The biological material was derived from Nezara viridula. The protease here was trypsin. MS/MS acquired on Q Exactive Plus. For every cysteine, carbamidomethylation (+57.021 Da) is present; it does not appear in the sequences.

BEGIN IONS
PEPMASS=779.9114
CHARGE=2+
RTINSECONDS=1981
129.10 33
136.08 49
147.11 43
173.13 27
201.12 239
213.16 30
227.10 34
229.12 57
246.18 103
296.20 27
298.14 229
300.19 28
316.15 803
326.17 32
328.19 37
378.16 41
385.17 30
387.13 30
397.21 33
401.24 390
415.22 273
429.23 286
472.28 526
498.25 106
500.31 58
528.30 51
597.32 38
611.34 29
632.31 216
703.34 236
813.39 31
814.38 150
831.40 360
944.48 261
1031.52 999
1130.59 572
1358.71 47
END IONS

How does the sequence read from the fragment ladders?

The neutral mass calculated from the precursor m/z 779.9114 and charge 2+ is 1557.808 Da.

In the y series, reading runs from the C-terminus and begins at water plus a proton (19.018):
y1 147.11: +128.09 = K
y2 246.18: +99.07 = V
y4 472.28: +226.10 = a mass that would fit E + P
y5 632.31: +160.03 = C(+57.02)
y6 703.34: +71.03 = A
y7 831.40: +128.06 = Q
y8 944.48: +113.08 = L/I
y9 1031.52: +87.04 = S
y10 1130.59: +99.07 = V
y12 1358.71: +228.12 = a mass that would fit D + L/I, or E + V
From the final y ion to the full peptide (MH+): 200.11 = a mass that would fit L/I + S, or T + V

The b-ion series, read from the N-terminus, with a start of 1.007 (one proton):
b2 201.12: +200.11 = a mass that would fit L/I + S, or T + V
b3 316.15: +115.03 = D
b4 429.23: +113.08 = L/I
b5 528.30: +99.07 = V

From these steps alone: [200.11]DLVSLQAC[226.10]VK. Mass does not tell L from I, so L stands for either.

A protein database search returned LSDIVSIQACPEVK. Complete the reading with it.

Gap 200.11 -> LS (200.116)
Gap 226.10 -> PE (226.095)
Calculated mass 1557.807 Da; observed 1557.808 Da.

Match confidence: secure, 99%
Annotation:
y(1)-H2O	129.10
y(1)	147.11
a(2)	173.13
b(2)	201.12
int IV	213.16
int PE	227.10
int DI	229.12
y(2)	246.18
b(3)-H2O	298.14
int IVS	300.19
b(3)	316.15
int PEV	326.17
int DIV	328.19
int CPE	387.13
a(4)	401.24
int SDIV	415.22
b(4)	429.23
y(4)	472.28
a(5)	500.31
b(5)	528.30
b(6)-H2O	597.32
y(5)	632.31
y(6)	703.34
y(7)-H2O	813.39
y(7)-NH3	814.38
y(7)	831.40
y(8)	944.48
y(9)	1031.52
y(10)	1130.59
y(12)	1358.71